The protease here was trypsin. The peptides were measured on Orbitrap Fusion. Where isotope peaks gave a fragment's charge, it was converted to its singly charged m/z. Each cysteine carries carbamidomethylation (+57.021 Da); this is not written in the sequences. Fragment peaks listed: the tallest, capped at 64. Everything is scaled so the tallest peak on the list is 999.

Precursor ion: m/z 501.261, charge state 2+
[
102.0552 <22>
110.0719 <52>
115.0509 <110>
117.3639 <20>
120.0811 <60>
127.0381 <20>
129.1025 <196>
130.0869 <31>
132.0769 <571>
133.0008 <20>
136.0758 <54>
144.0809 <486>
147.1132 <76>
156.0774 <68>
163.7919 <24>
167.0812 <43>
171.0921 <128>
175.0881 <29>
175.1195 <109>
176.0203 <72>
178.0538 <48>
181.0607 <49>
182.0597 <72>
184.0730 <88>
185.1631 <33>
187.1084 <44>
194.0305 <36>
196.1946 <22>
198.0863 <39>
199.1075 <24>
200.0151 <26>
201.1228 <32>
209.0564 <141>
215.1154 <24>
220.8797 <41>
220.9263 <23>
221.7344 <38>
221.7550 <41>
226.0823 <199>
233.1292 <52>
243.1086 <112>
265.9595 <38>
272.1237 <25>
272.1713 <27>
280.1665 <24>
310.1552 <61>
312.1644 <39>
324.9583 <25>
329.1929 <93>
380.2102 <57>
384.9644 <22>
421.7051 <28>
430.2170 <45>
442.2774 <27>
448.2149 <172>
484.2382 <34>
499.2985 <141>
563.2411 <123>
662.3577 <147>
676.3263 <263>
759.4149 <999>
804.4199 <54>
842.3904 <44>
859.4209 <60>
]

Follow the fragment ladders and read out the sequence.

With a charge of 2+, the precursor at m/z 501.261 amounts to 1000.507 Da as a neutral molecule.

y ladder, read from the C-terminal end, beginning with water plus a proton (19.018):
y1 175.1195: +156.1017 = R
y2 272.1713: +97.0518 = P
y3 329.1929: +57.0216 = G
y4 442.2774: +113.0845 = L/I
y5 499.2985: +57.0211 = G
y6 662.3577: +163.0592 = Y
y7 759.4149: +97.0572 = P
From the last y ion up to MH+: 242.10 = possibly N + Q

From these steps alone: <242.10>PYGLGPR. Read L as L or I.

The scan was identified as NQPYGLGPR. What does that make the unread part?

242.10 Da is NQ, whose residues add up to 242.102.
The peptide's calculated mass is 1000.509 Da.

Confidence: confident
Peak identities:
759.4149: y(7)
226.0823: b(2)-17
662.3577: y(6)
499.2985: y(5)
243.1086: b(2)
175.1195: y(1)
329.1929: y(3)
380.2102: y(7)^2
136.0758: immonium Y
312.1644: a(3)
442.2774: y(4)
272.1713: y(2)
215.1154: a(2)